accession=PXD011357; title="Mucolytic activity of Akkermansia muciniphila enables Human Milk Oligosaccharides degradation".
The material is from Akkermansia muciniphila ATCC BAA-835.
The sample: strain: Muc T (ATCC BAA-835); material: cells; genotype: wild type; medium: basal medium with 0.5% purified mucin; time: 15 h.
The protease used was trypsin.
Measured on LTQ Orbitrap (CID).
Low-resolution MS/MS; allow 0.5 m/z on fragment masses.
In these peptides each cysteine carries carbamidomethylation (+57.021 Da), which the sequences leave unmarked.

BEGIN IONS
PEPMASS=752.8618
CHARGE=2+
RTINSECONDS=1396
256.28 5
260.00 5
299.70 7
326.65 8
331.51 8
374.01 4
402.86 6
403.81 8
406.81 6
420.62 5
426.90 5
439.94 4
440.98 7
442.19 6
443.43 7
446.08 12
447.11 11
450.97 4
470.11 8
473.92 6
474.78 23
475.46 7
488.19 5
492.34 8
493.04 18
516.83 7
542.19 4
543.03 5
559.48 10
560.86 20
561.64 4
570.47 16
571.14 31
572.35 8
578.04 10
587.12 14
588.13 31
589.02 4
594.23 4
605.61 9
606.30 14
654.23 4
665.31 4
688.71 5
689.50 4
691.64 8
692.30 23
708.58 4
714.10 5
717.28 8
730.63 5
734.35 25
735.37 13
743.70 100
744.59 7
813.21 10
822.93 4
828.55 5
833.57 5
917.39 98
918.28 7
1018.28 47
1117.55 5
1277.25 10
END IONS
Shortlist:
- QVCVTPGAPGFEDK | 90%
Modified residues: only the fixed ones; Calculated mass: 1503.7028 Da; Precursor mass error: +4.2 ppm; Cleavages seen: 6 of 13; Protein match: Peptidase M42 family protein (Amuc_0867, B2UQG5); Location: 8-21; Species: Akkermansia muciniphila; Measured neutral mass: 1503.709 Da; Stretches of unproven order: P6-A8, P9-K14
Ions assigned:
374.01 → y3-NH3
470.11 → b4-NH3
559.48 → y11++
571.14 → b5-NH3
578.04 → y5-NH3
588.13 → b5
589.02 → b5 13C
688.71 → y13++
692.30 → y6
743.70 → p-H2O++
813.21 → b8
917.39 → y9
918.28 → y9 13C
1018.28 → y10
1117.55 → y11
1277.25 → y12